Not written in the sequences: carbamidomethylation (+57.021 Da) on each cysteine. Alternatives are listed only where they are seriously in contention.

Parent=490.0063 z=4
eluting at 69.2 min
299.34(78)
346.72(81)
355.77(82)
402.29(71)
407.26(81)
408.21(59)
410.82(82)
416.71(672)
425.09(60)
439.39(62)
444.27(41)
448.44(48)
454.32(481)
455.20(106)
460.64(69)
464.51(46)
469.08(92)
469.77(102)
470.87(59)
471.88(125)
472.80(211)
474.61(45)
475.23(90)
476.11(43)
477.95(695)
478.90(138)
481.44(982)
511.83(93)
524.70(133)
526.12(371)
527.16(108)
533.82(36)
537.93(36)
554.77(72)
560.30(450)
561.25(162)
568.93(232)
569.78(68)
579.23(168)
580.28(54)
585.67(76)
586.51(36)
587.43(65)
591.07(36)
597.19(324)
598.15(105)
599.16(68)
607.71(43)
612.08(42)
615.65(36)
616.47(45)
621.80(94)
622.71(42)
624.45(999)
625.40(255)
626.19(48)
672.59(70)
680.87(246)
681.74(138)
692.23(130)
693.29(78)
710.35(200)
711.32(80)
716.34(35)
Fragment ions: y3 +FMK 425.09; y4 +T 526.12; y5 +A 597.19; y6 +L 710.35; y6 2+ 355.77; b8 2+ 524.70; b9 2+ +A 560.30; b10 2+ +Q 624.45; b10 3+ 416.71; b11 2+ +L 680.87; b11 3+ 454.32; b12 3+ +A 477.95; y5-H2O 579.23; y4 isotope 527.16; y5 isotope 598.15; y6 isotope 711.32
Proposed sequence: KEFRQMVEAQLATFMK
Conf.: high
PTMs: none; Elemental formula: C87H141N23O24S2; Theoretical neutral mass: 1955.9961 Da; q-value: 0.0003; Neutral mass: 1955.996 Da; Order taken from the database: K1-E8, F14-K16

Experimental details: For digestion, trypsin was used. Fragmented by CID. Expect fragment mass errors of up to 0.5 m/z.